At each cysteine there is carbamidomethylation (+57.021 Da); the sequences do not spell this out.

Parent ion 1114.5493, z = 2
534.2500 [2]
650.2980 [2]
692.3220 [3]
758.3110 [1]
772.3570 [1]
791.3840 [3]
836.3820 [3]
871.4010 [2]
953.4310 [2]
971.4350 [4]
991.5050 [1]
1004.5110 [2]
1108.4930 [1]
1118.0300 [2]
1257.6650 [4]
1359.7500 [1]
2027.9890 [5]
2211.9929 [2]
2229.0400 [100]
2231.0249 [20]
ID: EAPASDDALTPGVTPTCPSLTK
Est. probability: 0.60
Other possibilities: -
Peak assignments:
ion	m/z
y9	1004.5110
y12	1257.6650
y20	2027.9890
b10	971.4350
b10-H2O	953.4310

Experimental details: The specimen is from Phytophthora nicotianae. Recorded for this sample: material: zoospore flagella membrane fraction; time: zoospore stage; medium: V8 liquid medium, then 2% water agar for 7 days, zoospores released in water; extract: membrane-enriched (Mem-PER), SDS-PAGE gel band in-gel tryptic digest. Digest: trypsin. Instrument: timsTOF Pro.